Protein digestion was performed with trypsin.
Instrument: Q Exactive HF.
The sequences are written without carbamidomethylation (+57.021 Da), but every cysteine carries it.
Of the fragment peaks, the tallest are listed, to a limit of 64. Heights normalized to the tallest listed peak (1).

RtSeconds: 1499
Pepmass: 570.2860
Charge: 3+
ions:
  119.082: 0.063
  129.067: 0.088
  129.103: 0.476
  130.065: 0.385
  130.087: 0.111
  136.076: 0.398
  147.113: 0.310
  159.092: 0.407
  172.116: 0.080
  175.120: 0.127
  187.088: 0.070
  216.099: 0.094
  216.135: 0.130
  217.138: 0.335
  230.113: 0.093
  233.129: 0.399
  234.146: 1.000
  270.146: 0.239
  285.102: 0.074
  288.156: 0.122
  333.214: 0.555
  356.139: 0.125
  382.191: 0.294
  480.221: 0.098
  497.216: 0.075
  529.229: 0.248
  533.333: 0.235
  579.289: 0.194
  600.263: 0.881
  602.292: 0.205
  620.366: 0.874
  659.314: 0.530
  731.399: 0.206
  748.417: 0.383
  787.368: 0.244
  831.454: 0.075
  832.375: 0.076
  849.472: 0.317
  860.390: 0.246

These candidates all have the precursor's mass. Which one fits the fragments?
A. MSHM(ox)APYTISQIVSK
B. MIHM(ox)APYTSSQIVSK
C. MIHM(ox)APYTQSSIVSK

C; MIHM(ox)APYTQSSIVSK. Matched b and y ions per candidate: 4 for A, 9 for B and 11 for C.

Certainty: probable, 90%
Not ruled out: M(ox)IHMAPYTQSSIVSK, outside chance, 5%
Assignments (first sequence):
m/z 129.103: y1-18
m/z 130.087: y1-17
m/z 136.076: Y immonium
m/z 147.113: y1
m/z 216.099: int QS
m/z 216.135: y2-18
m/z 217.138: a2
m/z 230.113: int TQ
m/z 234.146: y2
m/z 270.146: int SSI-18
m/z 285.102: int HM(ox)
m/z 288.156: int SSI
m/z 333.214: y3
m/z 356.139: int HM(ox)A
m/z 382.191: b3
m/z 529.229: b4
m/z 533.333: y5
m/z 600.263: b5
m/z 620.366: y6
m/z 731.399: y7-17
m/z 748.417: y7
m/z 831.454: y8-18
m/z 849.472: y8
m/z 860.390: b7
Probable co-eluting peptide: GHDAVVWSAGAGGGSPER (3+, m/z 570.60): y1 175.120, b5 480.221, b6 579.289, y6 602.292, y7 659.314, y9 787.368